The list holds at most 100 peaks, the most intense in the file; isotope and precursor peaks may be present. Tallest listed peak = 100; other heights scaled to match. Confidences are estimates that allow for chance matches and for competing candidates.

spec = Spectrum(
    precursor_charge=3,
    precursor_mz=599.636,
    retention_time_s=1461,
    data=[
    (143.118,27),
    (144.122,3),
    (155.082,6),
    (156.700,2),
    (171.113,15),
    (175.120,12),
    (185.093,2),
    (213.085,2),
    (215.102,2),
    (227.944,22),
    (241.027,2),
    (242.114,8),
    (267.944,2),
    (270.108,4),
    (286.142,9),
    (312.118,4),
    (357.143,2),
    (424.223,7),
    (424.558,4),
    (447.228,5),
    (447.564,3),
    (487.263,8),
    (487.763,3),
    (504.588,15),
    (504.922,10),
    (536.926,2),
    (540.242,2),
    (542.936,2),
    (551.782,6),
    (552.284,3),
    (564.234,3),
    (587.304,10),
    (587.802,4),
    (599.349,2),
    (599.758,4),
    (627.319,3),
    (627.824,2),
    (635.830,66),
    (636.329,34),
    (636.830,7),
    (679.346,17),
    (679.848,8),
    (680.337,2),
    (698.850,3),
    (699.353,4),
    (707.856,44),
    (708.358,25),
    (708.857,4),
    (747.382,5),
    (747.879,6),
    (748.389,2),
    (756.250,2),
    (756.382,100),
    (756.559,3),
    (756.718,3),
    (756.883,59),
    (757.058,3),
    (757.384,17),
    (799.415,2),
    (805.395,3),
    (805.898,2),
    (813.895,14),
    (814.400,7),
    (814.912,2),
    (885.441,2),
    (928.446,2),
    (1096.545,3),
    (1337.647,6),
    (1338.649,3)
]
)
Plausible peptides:
- AVDPGSPAEASGLRAQDR | 99%
Mods: none
Matched intensity: 85%
Cleavages seen: 9 of 17
Precursor neutral mass: 1795.886 Da
Stretches of unproven order: A1-V2, A10-D17
Peaks accounted for:
ion	m/z
y1	175.120
y9 2+	487.263
y10 2+	551.782
y11 2+	587.304
y12 2+	635.830
y13 2+	679.346
y14 2+	707.856
y15 2+	756.382
y15 3+	504.588
y16 2+	813.895
y16 3+	542.936
b2	171.113
b3	286.142
y12-NH3 2+	627.319
y14-H2O 2+	698.850
y15-H2O 2+	747.382
a2	143.118
internal-PG	155.082
internal-SP	185.093
internal-VD	215.102
internal-PGS	242.114
internal-DPG	270.108
internal-DPGS	357.143
a2 M+1	144.122
y9 2+ M+1	487.763
y15 3+ M+1	504.922
y10 2+ M+1	552.284
y11 2+ M+1	587.802
y12-NH3 2+ M+1	627.824
y12 2+ M+1	636.329
y12 2+ M+2	636.830
y13 2+ M+1	679.848
y14-H2O 2+ M+1	699.353
y14 2+ M+1	708.358
y14 2+ M+2	708.857
y15-H2O 2+ M+1	747.879
y15 2+ M+1	756.883
y15 2+ M+2	757.384
y16 2+ M+1	814.400

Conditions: Species listed for the study: Mus musculus and Heterocephalus glaber. Tissue homogenized in RIPA, SDS-PAGE, gel bands (22-65 kDa) excised, reduced, alkylated, trypsin digested, StageTip cleanup; nanoLC C18 on Orbitrap Exploris 480 with FAIMS (-40/-60 V), DDA top 12. Recorded for this sample: extract: in-gel tryptic digest. Protease: trypsin. The fragmentation method was HCD, and the measurements were made on Orbitrap Exploris 480.